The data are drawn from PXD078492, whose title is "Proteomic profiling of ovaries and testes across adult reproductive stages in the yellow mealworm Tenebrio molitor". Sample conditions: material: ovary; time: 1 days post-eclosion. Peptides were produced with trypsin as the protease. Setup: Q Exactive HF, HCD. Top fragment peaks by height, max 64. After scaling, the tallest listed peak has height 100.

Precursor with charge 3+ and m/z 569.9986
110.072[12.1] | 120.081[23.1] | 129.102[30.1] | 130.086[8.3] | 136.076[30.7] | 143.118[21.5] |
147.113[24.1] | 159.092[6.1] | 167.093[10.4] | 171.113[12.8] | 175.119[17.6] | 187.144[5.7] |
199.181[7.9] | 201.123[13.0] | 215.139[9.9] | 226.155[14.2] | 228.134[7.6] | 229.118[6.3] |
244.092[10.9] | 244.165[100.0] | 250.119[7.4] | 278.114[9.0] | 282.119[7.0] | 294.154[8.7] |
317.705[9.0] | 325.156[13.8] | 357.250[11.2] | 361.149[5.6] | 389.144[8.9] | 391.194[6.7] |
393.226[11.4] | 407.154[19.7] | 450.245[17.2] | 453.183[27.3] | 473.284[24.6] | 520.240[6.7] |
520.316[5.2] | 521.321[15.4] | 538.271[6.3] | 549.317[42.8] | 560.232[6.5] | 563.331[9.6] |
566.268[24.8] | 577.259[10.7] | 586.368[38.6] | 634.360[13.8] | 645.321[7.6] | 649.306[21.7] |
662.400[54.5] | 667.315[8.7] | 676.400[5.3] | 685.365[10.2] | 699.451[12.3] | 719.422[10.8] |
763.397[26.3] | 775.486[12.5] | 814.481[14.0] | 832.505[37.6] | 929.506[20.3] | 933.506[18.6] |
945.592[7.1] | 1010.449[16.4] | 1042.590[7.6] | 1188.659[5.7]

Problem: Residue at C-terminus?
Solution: Lysine, symbol K.

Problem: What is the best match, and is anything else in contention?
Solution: GVVHGVLLGLENYIPK 0.99

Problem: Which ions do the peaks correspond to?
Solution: 244.17 = y2, 662.40 = b7, 549.32 = b6, 832.51 = b9, 136.08 = Y immonium, 129.10 = a2, 763.40 = y6, 147.11 = y1, 143.12 = internal LG-CO, 407.15 = internal ENY, 933.51 = y8, 450.25 = b5, 521.32 = a6, 226.16 = y2-H2O, 814.48 = b9-H2O, 634.36 = y5, 171.11 = internal LG, 775.49 = b8, 110.07 = H immonium, 393.23 = b4, 357.25 = y3, 244.09 = internal EN, 278.11 = internal NY, 389.14 = internal ENY-H2O, 294.15 = internal VHG, 130.09 = y1-NH3, 250.12 = internal NY-CO, 945.59 = b10, 520.24 = internal LENY, 1188.66 = b12, 520.32 = y4

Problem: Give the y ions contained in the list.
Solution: y1, y2, y3, y4, y5, y6 and y8.

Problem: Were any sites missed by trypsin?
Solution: No site was missed.

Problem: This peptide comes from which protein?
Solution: Uncharacterized protein (GEV33_009650, A0A8J6LH52), residues 543 to 558.

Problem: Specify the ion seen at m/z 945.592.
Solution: m/z 945.592 is b10: the first 10 residues (GVVHGVLLGL), charge 1+.